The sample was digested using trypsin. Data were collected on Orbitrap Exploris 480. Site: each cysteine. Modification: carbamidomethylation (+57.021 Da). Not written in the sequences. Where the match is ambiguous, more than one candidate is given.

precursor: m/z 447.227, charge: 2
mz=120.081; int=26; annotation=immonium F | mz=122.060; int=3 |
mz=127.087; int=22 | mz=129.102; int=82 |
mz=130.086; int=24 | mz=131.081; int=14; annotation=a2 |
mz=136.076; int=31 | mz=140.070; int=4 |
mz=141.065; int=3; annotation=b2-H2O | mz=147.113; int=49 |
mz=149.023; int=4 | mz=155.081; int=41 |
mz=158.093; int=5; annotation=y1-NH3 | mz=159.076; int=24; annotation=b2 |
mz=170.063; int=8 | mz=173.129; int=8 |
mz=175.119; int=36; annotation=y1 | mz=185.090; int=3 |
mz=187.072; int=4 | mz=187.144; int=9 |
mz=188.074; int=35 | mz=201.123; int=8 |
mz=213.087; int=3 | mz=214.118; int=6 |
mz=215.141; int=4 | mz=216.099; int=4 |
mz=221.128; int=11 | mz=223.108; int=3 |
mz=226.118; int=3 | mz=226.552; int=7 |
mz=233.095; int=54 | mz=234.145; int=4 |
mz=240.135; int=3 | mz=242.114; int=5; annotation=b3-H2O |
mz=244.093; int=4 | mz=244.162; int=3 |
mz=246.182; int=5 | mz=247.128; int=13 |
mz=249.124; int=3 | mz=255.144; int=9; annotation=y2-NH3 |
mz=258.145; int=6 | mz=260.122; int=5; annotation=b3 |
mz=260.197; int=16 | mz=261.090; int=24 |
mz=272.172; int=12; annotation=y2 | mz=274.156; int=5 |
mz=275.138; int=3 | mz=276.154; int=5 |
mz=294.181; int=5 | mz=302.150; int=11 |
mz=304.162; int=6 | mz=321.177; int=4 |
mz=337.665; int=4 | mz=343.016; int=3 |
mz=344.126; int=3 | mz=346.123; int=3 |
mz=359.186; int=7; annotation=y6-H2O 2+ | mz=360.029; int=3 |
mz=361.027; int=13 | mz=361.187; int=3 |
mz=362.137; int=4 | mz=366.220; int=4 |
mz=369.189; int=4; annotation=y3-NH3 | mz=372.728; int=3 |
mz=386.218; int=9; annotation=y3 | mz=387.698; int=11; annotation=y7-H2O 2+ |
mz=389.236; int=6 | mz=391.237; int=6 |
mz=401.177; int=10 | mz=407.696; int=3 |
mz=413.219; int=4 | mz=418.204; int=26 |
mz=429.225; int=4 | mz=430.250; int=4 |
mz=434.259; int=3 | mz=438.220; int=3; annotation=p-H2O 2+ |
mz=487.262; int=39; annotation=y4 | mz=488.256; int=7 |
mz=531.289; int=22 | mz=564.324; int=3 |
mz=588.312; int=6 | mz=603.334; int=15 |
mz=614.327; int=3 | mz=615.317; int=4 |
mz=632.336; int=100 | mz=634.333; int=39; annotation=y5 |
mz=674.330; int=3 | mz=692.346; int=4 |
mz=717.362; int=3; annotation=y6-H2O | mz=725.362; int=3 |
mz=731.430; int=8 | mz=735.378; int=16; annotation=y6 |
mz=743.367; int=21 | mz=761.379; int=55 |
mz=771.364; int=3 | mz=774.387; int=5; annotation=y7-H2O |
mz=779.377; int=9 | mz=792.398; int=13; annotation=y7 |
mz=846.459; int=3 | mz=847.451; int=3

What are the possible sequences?
TGTFTNPR
Certainty: 99%

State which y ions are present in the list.
y1, y2, y3, y4, y5, y6 and y7.

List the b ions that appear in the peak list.
b2 and b3.

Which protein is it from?
Uncharacterized protein (Ferpe_1343, H9UD27), residues 456 to 463.